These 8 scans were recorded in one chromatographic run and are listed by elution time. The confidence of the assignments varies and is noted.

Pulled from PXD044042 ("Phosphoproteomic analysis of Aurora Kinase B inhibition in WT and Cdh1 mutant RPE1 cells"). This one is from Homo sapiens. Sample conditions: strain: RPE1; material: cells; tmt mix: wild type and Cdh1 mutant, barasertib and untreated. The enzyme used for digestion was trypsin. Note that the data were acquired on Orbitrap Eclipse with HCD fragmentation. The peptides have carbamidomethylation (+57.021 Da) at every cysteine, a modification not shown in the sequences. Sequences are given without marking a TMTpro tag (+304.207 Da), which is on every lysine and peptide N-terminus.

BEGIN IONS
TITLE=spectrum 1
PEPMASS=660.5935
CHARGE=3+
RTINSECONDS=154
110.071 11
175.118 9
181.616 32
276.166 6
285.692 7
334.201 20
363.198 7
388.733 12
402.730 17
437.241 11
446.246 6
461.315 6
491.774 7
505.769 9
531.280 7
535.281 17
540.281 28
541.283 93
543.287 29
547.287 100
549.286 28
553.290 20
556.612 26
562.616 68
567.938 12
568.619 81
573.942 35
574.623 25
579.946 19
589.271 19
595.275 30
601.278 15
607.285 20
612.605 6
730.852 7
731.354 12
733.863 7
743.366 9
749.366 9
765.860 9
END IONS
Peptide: RHS[Phospho]HS[Phospho]HS[Phospho]PM[Oxidation]STR
Conf.: medium, 70%
Could also be: RHS[Phospho]HSHS[Phospho]PM[Oxidation]S[Phospho]TR (very low, 15%); something unlisted (very low, 15%)
Assignments (best match): 110.071: immonium H, 175.118: y1, 276.166: y2, 334.201: b3-H3PO4++, 363.198: y3, 402.730: b4-H3PO4++, 461.315: b1, 543.287: y5-CH4SO, 589.271: y5-H2O, 607.285: y5

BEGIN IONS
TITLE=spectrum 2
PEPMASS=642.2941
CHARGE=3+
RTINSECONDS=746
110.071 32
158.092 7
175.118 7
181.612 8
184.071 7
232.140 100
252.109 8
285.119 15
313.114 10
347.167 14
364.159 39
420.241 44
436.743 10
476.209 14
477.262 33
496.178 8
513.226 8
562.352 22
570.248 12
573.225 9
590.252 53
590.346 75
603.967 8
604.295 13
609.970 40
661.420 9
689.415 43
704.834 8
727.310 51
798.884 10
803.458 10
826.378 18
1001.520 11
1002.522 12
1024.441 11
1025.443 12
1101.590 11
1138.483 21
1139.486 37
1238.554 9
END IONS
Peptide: N[Deamidated]GLVNS[Phospho]EVHNEDGR
Conf.: fairly high, 90%
Assignments: 110.071: immonium H, 158.092: y1-NH3, 175.118: y1, 232.140: y2, 252.109: int(HN), 347.167: y3, 364.159: y6++, 420.241: b1, 476.209: y4, 477.262: b2, 496.178: int(HNED), 562.352: a3, 573.225: y5-NH3, 590.252: y5, 590.346: b3, 661.420: a4, 689.415: b4, 727.310: y6, 803.458: b5, 826.378: y7, 1001.520: b7-H3PO4, 1002.522: b7-H3PO4 isotope, 1024.441: y9-H3PO4, 1025.443: y9-H3PO4 isotope, 1138.483: y10-H3PO4

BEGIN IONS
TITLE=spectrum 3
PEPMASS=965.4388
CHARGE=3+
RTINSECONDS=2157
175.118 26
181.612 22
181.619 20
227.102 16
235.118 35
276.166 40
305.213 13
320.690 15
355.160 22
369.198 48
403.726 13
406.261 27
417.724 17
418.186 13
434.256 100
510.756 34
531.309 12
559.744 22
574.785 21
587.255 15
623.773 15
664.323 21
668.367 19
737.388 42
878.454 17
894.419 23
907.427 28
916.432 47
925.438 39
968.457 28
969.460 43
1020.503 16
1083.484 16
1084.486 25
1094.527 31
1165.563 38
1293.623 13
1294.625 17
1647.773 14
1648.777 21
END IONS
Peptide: EPHS[Phospho]PADQPEQ[Deamidated]QAESTLTSAETR
Conf.: low, 55%
Could also be: EPHS[Phospho]PADQPEQQAESTLTSAETR at M+1 (very low, 20%); EPHS[Phospho]PADQPEQQ[Deamidated]AESTLTSAETR (very low, 15%)
Assignments (best match): 175.118: y1, 227.102: int(PE), 235.118: int(PH), 276.166: y2, 305.213: whole tag, 355.160: int(QPE), 369.198: b4-H3PO4++, 406.261: a1, 417.724: b5-H3PO4++, 418.186: b4++, 434.256: b1, 510.756: b7-H3PO4++, 531.309: b2, 559.744: b7++, 574.785: b8-H3PO4++, 623.773: b8++, 664.323: y6, 668.367: b3, 737.388: b4-H3PO4, 878.454: y8, 1020.503: b7-H3PO4, 1094.527: y10, 1165.563: y11, 1293.623: y12, 1294.625: y12 isotope

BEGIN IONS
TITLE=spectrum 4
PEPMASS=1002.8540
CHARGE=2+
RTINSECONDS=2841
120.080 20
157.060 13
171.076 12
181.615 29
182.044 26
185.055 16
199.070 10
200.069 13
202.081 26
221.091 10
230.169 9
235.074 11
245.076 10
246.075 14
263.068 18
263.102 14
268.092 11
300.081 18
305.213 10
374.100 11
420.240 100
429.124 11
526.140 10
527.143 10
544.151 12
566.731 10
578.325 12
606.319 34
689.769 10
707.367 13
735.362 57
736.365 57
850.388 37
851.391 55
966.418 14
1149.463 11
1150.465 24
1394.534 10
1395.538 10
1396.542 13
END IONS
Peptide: DWEDDS[Phospho]DEDM[Oxidation]SNF
Conf.: very low, 25%
Could also be: DWEDDSDEDM[Oxidation]S[Phospho]NF (very low, 25%); something unlisted (low, 50%)
Assignments (best match): 120.080: immonium F, 263.102: y2-NH3, 305.213: whole tag, 420.240: b1, 578.325: a2, 606.319: b2, 707.367: a3, 735.362: b3, 850.388: b4, 1149.463: b7-H3PO4

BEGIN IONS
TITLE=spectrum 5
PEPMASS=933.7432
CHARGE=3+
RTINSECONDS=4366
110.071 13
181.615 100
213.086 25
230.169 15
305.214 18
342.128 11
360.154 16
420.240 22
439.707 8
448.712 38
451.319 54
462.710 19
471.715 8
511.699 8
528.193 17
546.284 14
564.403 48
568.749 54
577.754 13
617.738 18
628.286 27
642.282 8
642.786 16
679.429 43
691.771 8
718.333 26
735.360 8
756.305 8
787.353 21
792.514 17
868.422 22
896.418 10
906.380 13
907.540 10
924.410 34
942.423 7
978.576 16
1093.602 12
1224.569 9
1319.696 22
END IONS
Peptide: DGS[Phospho]GDS[Phospho]HPDFPEDADIDLK at M+1
Conf.: high, 99%
Assignments: 110.071: immonium H, 305.214: whole tag, 342.128: int(PED), 360.154: int(PDF), 420.240: b1, 451.319: y1, 511.699: b7-H3PO4++, 528.193: int(PEDAD), 546.284: b3-H3PO4, 564.403: y2, 617.738: b9-H3PO4++, 679.429: y3, 718.333: b5-H3PO4, 792.514: y4, 907.540: y5, 978.576: y6, 1093.602: y7, 1319.696: y9

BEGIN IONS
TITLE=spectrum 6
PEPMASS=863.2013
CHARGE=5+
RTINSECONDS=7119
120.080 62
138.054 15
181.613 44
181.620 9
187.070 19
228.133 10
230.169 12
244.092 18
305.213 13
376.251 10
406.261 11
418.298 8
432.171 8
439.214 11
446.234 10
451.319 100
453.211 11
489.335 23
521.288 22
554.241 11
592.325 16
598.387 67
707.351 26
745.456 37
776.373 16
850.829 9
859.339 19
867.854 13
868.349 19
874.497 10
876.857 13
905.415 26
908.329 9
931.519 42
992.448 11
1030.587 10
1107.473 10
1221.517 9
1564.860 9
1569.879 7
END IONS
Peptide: TDADS[Phospho]ESDNSDNNTIFVQGLGEGVSTDQVGEFFK at M+1
Conf.: fairly high, 90%
Assignments: 120.080: immonium F, 187.070: int(DA), 228.133: int(VQ), 244.092: int(DQ), 305.213: whole tag, 406.261: b1, 432.171: int(STDQ), 451.319: y1, 521.288: b2, 592.325: b3, 598.387: y2, 707.351: b4, 745.456: y3, 776.373: b5-H3PO4, 874.497: y4, 905.415: b6-H3PO4, 931.519: y5, 992.448: b7-H3PO4, 1030.587: y6, 1107.473: b8-H3PO4, 1221.517: b9-H3PO4

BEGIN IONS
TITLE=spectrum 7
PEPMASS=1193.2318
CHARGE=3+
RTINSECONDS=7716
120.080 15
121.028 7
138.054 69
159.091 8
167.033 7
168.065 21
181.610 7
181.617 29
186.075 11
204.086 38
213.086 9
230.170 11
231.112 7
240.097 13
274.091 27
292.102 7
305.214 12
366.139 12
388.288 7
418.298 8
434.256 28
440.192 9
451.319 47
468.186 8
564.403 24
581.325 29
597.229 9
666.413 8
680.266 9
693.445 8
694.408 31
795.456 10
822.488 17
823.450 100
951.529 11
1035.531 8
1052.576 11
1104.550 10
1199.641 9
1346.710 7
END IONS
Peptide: EFLEPDS[Phospho]WETLDQQQ[Deamidated]FFTEEELK
Conf.: very low, 25%
Could also be: EFLEPDS[Phospho]WETLDQQ[Deamidated]QFFTEEELK (very low, 25%); EFLEPDS[Phospho]WETLDQ[Deamidated]QQFFTEEELK (very low, 25%); EFLEPDS[Phospho]WETLDQQQFFTEEELK at M+1 (very low, 10%); something unlisted (very low, 15%)
Assignments (best match): 120.080: immonium F, 159.091: immonium W, 213.086: int(PD), 305.214: whole tag, 434.256: b1, 451.319: y1, 564.403: y2, 581.325: b2, 666.413: a3, 693.445: y3, 694.408: b3, 795.456: a4, 822.488: y4, 823.450: b4, 951.529: y5, 1035.531: b6, 1052.576: y6, 1104.550: b7-H3PO4, 1199.641: y7, 1346.710: y8

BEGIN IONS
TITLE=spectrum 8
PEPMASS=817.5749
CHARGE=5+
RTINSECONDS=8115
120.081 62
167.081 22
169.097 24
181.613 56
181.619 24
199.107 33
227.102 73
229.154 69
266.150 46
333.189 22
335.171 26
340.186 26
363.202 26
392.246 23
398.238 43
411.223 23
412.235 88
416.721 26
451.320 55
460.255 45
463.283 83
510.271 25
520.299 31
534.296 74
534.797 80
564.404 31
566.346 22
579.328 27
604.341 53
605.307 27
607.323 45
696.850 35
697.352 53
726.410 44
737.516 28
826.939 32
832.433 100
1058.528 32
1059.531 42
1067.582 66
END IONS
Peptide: SAPPS[Phospho]PPFPPPPAFPELAACT[Phospho]PPAS[Phospho]PEPMSALASR
Conf.: fairly high, 85%
Could also be: something unlisted (very low, 15%)
Assignments: 120.081: immonium F, 266.150: int(APP), 333.189: y3, 340.186: int(PEL), 363.202: int(PPPA), 392.246: b1, 411.223: int(PELA), 416.721: y8++, 460.255: int(PPPPA), 463.283: b2, 510.271: int(PPPAF), 604.341: y6, 607.323: int(PPPPAF), 696.850: y14-H3PO4++, 697.352: y14-H3PO4++ isotope, 726.410: b5-H3PO4, 832.433: y8, 1058.528: y10, 1059.531: y10 isotope, 1067.582: b8-H3PO4